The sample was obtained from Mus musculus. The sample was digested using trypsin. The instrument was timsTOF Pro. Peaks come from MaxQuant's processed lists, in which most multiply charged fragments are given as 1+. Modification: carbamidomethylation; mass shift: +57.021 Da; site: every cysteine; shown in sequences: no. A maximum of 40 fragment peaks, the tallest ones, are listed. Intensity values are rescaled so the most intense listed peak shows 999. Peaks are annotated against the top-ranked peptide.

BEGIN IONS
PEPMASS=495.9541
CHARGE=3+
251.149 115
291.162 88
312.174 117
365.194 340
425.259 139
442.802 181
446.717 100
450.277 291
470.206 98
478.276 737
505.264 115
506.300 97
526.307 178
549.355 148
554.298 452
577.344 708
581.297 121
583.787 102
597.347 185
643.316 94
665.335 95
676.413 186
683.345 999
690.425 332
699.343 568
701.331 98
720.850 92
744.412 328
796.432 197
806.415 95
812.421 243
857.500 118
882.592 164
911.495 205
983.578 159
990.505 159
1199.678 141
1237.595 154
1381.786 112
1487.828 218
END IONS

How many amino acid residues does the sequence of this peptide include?
12 residues in total.

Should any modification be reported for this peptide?
Nope.

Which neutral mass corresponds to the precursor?
The m/z less the proton mass (1.00728), all multiplied by 3, is 1484.840 Da.

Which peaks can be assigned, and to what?
312.174 y2 +HR
425.259 y3 +L
554.298 y4 +E
683.345 y5 +E
796.432 y6 +I
365.194 b3 +NLH
478.276 b4 +L
577.344 b5 +V
690.425 b6 +L
665.335 y5-18
450.277 a4
251.149 LH internal

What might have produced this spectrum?
1) NLHLVLIEELHR [very high]